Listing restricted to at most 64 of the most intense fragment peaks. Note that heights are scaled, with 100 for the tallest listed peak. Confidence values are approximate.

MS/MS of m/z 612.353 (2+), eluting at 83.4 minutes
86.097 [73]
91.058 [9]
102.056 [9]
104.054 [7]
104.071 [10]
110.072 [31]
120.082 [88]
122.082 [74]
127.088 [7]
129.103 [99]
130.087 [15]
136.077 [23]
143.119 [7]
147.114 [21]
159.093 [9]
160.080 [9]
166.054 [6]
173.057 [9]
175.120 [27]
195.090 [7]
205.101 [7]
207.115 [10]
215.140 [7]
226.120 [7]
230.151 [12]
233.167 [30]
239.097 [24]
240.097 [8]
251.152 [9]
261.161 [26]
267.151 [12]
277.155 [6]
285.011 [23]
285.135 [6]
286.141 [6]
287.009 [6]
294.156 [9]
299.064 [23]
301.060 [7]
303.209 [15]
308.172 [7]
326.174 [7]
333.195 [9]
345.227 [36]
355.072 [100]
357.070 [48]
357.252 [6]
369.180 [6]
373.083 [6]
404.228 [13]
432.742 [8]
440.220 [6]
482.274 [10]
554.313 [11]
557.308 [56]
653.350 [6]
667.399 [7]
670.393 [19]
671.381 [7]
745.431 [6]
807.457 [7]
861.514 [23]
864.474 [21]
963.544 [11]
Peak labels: 86.097 imm. L/I, 110.072 imm. H, 120.082 imm. F, 175.120 y1, 233.167 a2, 261.161 b2, 286.141 internal DGL, 294.156 internal VGH, 308.172 internal GHL, 326.174 internal LPD, 345.227 y3, 404.228 y7^2+, 432.742 y8^2+, 482.274 y9^2+, 554.313 b5, 557.308 y5, 667.399 b6, 670.393 y6, 807.457 y7, 864.474 y8, 963.544 y9
Likeliest peptide: LFVGHLPDGLR (confidence 99%)
Formula: C57H90N16O14 | Intensity explained: 41% | Bonds covered: 7 of 10 | Order taken from the database: L1-F2, P7-D8, G9-L10

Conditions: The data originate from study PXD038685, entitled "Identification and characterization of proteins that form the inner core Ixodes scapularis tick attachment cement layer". Species in the dataset: Ixodes scapularis and Oryctolagus cuniculus. Enzyme: trypsin. Instrument used: Q Exactive HF.